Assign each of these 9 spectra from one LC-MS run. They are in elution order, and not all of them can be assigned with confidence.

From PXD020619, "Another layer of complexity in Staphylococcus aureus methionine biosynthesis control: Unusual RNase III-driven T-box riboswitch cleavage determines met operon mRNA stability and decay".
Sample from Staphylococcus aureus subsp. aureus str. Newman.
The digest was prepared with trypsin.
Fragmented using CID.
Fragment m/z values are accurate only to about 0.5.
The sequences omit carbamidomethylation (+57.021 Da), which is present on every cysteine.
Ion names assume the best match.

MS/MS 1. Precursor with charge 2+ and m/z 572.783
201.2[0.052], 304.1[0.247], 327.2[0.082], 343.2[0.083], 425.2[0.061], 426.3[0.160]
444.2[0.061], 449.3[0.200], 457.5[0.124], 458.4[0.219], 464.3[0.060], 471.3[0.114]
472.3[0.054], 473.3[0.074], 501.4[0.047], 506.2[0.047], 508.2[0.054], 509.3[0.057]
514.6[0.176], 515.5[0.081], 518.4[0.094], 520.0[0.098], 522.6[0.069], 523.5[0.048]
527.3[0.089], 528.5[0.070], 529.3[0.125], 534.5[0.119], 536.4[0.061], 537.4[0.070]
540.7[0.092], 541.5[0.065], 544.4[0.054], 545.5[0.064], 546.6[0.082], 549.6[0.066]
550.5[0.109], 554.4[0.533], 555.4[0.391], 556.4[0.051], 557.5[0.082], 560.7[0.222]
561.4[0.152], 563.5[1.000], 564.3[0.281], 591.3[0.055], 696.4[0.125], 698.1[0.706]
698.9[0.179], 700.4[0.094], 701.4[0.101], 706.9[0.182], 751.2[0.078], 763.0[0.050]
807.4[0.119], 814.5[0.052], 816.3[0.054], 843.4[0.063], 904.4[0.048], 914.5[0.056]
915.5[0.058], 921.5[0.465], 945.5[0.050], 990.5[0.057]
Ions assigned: y3+ +FFK(+8) (449.3), y6+ +NED (807.4), y7+ +N (921.5), y8++ +K(+8) (529.3), b6+ (696.4), b7+ +F (843.4), b8+ +F (990.5), y7-NH3+ (904.4), precursor-H2O++ (563.5)
ID: SK(+8)NNEDFFK(+8)
Chance of being right: 0.99
PTMs: a heavy SILAC label on K2 and a heavy SILAC label on K9
Precursor neutral mass: 1143.551 Da

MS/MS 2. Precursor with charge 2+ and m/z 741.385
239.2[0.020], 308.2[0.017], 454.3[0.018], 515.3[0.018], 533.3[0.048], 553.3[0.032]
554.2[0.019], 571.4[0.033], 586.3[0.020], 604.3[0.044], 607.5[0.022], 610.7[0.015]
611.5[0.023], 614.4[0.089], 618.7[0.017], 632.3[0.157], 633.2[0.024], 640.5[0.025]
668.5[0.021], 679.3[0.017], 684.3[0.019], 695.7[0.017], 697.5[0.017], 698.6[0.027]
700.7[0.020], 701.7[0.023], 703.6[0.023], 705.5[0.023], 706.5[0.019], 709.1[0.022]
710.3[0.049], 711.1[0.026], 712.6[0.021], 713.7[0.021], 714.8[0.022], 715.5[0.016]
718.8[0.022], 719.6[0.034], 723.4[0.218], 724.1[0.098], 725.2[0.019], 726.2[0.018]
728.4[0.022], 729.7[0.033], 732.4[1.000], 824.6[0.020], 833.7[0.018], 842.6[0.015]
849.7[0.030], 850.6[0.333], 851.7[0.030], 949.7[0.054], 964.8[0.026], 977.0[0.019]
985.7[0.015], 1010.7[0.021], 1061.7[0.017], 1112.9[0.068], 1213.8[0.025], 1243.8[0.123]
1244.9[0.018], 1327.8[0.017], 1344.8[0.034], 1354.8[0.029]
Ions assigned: y4+ (454.3), y5+ +V (553.3), y6+ +S (640.5), y8+ +PL (850.6), y9+ +V (949.7), y11+ +MY (1243.8), y12+ +T (1344.8), b2+ +HT (239.2), b4+ +MY (533.3), b5+ +V (632.3), b11+ (1213.8), b5-H2O+ (614.4), b9-H2O+ (1010.7), a5+ (604.3), precursor-H2O++ (732.4), b5+ M+1 (633.2), y8+ M+1 (851.7), y11+ M+1 (1244.9)
ID: HTMYVPLSVNANK(+8)
Chance of being right: 0.99
PTMs: a heavy SILAC label on K13
Precursor neutral mass: 1480.755 Da

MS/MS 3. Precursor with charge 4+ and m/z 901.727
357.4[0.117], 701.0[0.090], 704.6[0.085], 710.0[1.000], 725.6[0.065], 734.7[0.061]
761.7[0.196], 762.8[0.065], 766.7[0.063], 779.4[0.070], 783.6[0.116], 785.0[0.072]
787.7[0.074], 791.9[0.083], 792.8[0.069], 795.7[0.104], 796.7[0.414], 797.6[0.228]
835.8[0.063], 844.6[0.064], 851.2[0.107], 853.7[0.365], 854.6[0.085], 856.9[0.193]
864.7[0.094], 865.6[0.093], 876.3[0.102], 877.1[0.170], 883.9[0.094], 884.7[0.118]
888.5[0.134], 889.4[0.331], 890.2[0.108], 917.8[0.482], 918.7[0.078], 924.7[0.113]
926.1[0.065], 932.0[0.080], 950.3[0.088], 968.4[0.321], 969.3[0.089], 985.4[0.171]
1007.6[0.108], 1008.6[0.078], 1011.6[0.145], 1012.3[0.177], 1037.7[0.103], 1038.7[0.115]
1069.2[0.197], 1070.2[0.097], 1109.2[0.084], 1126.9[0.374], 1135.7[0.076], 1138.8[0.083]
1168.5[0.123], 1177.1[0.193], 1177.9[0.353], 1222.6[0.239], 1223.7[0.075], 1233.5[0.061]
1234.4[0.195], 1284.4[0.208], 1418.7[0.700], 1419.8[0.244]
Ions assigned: y12++ (704.6), y13++ +N (761.7), y15++ +IA (853.7), y16++ +A (889.4), y17++ +G (917.8), y18++ +T (968.4), y19++ +S (1011.6), y20++ +D (1069.2), y21++ +D (1126.9), y22++ +T (1177.1), y24++ +TL (1284.4), y24+++ (856.9), b9+ (1037.7), b13++ (734.7), b14++ +D (791.9), b15++ +S (835.8), b18++ +TGA (950.3), b16-H2O++ (877.1), b10+ or b22-H2O++ (1138.8)
ID: MK(+8)DTQLAQITLTDDSTGAIANPIHLSTAYK(+8)HPK(+8)
Chance of being right: 0.90
PTMs: a heavy SILAC label on K2, a heavy SILAC label on K30 and a heavy SILAC label on K33
Precursor neutral mass: 3602.879 Da

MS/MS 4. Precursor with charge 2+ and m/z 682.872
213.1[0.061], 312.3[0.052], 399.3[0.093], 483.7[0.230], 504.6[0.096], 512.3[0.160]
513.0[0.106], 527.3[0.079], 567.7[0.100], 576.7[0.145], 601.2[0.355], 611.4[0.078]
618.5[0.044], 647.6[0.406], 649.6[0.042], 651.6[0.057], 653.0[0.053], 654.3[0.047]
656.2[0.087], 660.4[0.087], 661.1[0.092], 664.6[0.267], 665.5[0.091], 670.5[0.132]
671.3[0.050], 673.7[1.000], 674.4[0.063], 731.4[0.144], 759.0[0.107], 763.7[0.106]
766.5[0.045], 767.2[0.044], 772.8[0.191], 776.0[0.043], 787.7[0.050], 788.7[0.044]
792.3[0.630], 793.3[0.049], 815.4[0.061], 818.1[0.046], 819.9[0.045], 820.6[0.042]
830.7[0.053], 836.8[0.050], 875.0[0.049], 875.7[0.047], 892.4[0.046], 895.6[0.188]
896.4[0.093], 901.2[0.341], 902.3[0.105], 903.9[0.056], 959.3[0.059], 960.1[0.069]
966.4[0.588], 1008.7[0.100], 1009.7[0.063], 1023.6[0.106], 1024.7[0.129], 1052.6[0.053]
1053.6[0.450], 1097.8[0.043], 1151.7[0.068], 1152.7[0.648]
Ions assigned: y5+ (611.4), y8+ +PEE (966.4), y8++ (483.7), y9+ +S (1053.6), y9++ (527.3), y10+ +V (1152.7), y10++ (576.7), b2+ +VI (213.1), b3+ +V (312.3), b4+ +S (399.3), precursor-H2O++ (673.7)
ID: VIVSPEEIDDLK(+8)
Chance of being right: 0.45
Competing matches: something unlisted, probability 0.55
Precursor neutral mass: 1363.729 Da

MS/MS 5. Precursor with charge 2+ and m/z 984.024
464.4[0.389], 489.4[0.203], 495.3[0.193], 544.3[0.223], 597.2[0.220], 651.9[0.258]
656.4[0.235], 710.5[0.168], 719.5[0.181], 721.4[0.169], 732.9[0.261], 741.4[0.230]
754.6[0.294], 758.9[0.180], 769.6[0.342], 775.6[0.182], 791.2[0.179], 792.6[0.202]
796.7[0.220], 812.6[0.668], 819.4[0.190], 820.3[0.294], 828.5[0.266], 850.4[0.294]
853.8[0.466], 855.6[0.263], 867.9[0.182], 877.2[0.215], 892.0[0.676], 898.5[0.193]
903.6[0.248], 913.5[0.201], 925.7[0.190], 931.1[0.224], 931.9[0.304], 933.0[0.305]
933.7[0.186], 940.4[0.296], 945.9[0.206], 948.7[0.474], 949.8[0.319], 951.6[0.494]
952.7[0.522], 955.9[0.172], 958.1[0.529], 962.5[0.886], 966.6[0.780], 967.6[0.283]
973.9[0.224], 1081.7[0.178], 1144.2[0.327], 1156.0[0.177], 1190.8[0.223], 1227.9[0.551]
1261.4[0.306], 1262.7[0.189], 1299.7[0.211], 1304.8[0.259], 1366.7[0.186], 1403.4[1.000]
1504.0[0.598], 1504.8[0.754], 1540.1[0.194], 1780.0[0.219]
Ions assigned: y4+ (464.4), y9+ (951.6), y15++ (769.6), b7+ (741.4), b8+ +S (828.5), b15+ (1504.0), y7-H2O+ (775.6), b9-NH3+ (898.5)
ID: NADEVIVSSTSAEVTPVIK(+8)
Chance of being right: 0.40
Competing matches: something unlisted, probability 0.60
Precursor neutral mass: 1966.033 Da

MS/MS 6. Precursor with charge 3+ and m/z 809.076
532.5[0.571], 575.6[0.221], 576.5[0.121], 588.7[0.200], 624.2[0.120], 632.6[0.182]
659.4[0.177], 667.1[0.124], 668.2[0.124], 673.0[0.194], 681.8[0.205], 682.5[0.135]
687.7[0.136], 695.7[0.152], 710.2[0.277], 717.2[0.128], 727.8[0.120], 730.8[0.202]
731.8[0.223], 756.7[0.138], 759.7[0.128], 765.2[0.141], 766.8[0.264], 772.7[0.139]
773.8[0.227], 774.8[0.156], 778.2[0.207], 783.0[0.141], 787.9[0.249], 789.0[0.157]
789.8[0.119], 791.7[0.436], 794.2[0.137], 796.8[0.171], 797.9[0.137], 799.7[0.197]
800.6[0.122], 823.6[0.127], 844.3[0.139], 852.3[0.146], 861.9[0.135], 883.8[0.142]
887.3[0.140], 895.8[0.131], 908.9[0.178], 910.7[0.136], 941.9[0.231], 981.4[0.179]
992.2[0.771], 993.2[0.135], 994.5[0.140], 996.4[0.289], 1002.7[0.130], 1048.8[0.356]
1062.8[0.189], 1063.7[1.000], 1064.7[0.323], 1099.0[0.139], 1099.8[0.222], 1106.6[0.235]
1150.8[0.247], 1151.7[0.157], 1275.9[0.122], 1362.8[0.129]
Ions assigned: none made
ID: no peptide assigned
Precursor neutral mass: 2424.206 Da

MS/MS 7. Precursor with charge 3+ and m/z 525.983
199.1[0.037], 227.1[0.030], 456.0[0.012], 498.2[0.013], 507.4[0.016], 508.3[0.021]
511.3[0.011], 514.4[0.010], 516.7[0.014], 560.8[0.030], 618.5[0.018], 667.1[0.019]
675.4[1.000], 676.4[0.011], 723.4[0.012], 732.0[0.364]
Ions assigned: y9++ (560.8), y11++ +ND (675.4), y12++ +L (732.0), b2+ +IL (227.1), a2+ (199.1)
ID: ILNDILEK(+8)DVIFK(+8)
Chance of being right: 0.90
PTMs: a heavy SILAC label on K8 and a heavy SILAC label on K13
Precursor neutral mass: 1574.927 Da

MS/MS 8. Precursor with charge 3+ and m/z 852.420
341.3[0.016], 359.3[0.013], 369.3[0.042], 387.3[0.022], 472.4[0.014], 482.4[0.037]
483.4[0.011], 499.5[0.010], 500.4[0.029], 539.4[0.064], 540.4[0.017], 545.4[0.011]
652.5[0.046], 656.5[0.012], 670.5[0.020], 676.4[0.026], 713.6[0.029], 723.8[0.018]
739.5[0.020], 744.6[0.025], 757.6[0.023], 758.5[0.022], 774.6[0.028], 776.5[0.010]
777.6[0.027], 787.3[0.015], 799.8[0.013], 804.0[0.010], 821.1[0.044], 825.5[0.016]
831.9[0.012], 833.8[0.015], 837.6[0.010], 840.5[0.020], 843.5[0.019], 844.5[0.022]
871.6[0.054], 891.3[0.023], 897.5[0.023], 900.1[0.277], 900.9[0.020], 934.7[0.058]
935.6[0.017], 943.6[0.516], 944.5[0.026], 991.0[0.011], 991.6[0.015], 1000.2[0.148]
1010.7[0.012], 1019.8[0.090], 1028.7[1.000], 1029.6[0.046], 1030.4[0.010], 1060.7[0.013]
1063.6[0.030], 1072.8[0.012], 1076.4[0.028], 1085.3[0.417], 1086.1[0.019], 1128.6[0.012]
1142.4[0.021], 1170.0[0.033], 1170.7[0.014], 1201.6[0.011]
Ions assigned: y8+ (844.5), y12++ (676.4), y14++ +SD (777.6), y15++ +S (821.1), y16++ +T (871.6), y18++ +SG (943.6), y19++ +L (1000.2), y20++ +G (1028.7), y21++ +L (1085.3), y23++ +GL (1170.0), b4+ (387.3), b5+ +L (500.4), b4-H2O+ (369.3), b6-H2O+ (539.4), b7-H2O+ (652.5), b10-H2O+ (897.5), y17++ or b18++ (900.1), y20-H2O++ or b20-H2O++ (1019.8), b6-H2O+ M+1 (540.4)
ID: ESGLLGLSGTSSDLR(+10)DLSEEAESGK(+8)
Chance of being right: 0.99
PTMs: a heavy SILAC label on R15 and a heavy SILAC label on K25
Precursor neutral mass: 2554.238 Da

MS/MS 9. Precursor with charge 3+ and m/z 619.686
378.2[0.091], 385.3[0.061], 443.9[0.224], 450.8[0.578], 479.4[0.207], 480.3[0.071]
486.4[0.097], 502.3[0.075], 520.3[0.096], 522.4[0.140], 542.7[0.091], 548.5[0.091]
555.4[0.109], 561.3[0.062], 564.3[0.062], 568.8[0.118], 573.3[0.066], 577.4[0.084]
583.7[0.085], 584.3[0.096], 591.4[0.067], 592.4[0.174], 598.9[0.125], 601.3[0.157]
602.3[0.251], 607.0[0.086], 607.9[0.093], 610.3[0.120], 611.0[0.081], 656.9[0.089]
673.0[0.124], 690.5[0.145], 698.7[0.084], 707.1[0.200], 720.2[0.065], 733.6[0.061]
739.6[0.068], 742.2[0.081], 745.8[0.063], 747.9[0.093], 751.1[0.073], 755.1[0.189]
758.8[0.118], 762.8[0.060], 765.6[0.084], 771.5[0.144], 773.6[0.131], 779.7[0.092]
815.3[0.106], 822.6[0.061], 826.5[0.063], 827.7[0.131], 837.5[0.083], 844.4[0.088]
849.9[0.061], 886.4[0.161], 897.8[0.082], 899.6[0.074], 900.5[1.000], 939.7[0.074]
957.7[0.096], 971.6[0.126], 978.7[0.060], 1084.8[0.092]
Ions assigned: y4+ (520.3), y6+ +GI (690.5), y8+ +PL (900.5), y8++ (450.8), y9+ +A (971.6), y9++ (486.4), y10+ +L (1084.8), y11++ +V (592.4), b4+ (385.3), b6+ +ST (573.3), b8+ +TV (773.6), b9++ +L (443.9), b10+ +A (957.7), b10++ (479.4), b15++ (751.1), y4-H2O+ (502.3), b6-H2O+ (555.4), b15-H2O++ (742.2)
ID: ISALSTTVLAPLGIYSDK(+8)
Chance of being right: 0.90
PTMs: a heavy SILAC label on K18
Precursor neutral mass: 1856.036 Da